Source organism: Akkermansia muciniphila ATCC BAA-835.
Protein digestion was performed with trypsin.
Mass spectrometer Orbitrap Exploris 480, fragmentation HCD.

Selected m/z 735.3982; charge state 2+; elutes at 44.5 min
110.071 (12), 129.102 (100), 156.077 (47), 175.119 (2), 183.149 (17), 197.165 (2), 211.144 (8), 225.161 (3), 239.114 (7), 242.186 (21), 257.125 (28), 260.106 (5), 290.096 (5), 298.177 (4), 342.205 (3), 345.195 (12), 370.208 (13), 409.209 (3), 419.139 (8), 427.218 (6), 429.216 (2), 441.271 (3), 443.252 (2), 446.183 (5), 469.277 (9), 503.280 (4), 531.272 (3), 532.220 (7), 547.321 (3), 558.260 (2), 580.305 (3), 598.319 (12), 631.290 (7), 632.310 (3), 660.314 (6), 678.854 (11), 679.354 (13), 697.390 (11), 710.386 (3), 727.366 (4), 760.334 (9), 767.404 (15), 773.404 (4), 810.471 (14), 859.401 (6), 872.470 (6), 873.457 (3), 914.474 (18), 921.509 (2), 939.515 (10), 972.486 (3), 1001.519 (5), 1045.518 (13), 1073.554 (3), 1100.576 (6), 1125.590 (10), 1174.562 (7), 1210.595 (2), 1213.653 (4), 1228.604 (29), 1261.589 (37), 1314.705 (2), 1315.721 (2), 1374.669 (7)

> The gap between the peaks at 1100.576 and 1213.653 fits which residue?
The gap is 113.077, which matches leucine or isoleucine (L/I), residue mass 113.084.

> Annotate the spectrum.
ion	m/z
y1 +H	156.077
y2 +T	257.125
y3 +L	370.208
y4 +V	469.277
y5 +E	598.319
y6 +V	697.390
y7 +L	810.471
y8 +E	939.515
y9 +W	1125.590
y10 +C	1228.604
y11++ +K	678.854
b2 +LK	242.186
b3 +C	345.195
b4 +W	531.272
b5 +E	660.314
b6 +L	773.404
b7 +V	872.470
b8 +E	1001.519
b9 +V	1100.576
b10 +L	1213.653
b11 +T	1314.705
y2-H2O	239.114
y5-H2O	580.305
y8-H2O	921.509
y10-H2O	1210.595
b2-NH3	225.161
a4	503.280
internal CW	290.096
internal ELV	342.205
internal CWE	419.139
internal WEL	429.216
internal LVEV	441.271
internal EVLT	443.252
internal CWEL	532.220
immonium H	110.071
y11++ isotope	679.354

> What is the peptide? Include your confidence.
LKCWELVEVLTH
Est. probability: 99%

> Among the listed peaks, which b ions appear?
b2, b3, b4, b5, b6, b7, b8, b9, b10 and b11.